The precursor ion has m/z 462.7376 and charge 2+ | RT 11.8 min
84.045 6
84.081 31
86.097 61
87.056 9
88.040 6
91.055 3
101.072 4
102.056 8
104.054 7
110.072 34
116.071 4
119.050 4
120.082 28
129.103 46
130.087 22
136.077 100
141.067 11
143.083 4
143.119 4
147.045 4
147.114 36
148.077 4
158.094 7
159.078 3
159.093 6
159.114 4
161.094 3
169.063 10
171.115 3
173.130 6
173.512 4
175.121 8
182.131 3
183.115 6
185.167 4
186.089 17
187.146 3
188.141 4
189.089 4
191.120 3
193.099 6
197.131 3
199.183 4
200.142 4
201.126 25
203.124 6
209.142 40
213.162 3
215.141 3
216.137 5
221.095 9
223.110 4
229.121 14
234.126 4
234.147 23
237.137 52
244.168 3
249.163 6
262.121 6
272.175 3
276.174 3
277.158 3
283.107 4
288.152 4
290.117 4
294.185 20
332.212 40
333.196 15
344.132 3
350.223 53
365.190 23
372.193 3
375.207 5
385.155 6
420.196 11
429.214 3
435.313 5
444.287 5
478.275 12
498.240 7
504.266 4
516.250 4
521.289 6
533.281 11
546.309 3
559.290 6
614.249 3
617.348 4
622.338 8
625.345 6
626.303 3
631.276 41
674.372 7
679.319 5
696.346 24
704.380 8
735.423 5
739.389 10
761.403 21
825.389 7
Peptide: ANNFIMSK (confidence 0.95)
PTMs: none
Precursor mass error: +7.7 ppm
Explained intensity: 31%
Organism: Saccharomyces cerevisiae
Order not shown by the fragments: A1-N2
Matched peaks: 86.097 [Imm-L/I]; 129.103 [y1-H2O]; 147.114 [y1]; 84.081 [Imm-K-NH3]; 120.082 [Imm-F]; 234.147 [y2]; 365.190 [y3]; 130.087 [y1-NH3]; 186.089 [b2]; 478.275 [y4]; 739.389 [y6]; 169.063 [b2-NH3]; 87.056 [Imm-N]; 158.094 [a2]; 104.054 [Imm-M]; 625.345 [y5]; 375.207 [NFI internal]; 216.137 [y2-H2O]; 283.107 [b3-NH3]

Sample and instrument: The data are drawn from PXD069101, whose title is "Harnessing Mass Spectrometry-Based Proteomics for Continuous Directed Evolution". The biological source of the sample is Saccharomyces cerevisiae. Experimental condition: method: nano C18 LC, Orbitrap Fusion DDA, label-free. The peptides come from proteins digested with trypsin. The method of fragmentation was HCD.